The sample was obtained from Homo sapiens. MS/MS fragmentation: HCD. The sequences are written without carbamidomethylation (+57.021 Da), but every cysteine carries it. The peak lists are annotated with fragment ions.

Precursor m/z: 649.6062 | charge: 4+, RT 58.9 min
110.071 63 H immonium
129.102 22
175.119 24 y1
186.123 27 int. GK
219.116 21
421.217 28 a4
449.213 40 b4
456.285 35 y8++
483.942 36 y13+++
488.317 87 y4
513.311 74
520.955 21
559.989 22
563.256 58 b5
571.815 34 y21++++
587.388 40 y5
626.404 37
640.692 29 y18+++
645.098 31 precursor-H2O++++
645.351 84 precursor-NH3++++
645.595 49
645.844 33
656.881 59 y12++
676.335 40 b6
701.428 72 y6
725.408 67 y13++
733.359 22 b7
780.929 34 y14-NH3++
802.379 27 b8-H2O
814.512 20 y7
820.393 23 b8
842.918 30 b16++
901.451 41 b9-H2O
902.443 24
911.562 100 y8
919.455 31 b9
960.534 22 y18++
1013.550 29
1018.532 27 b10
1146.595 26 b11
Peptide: [-17.0265]-QSLHNIGSVVQHSEGKPLNVTVIR [confident, 99%]
PTMs: cyclisation to pyroglutamate on the N-terminus
Calculated monoisotopic mass: 2594.3929 Da
Matched intensity: 79%
Bonds covered: 16 of 23
Residues whose order the peaks leave open: Q1-L3, S13-K16, T21-I23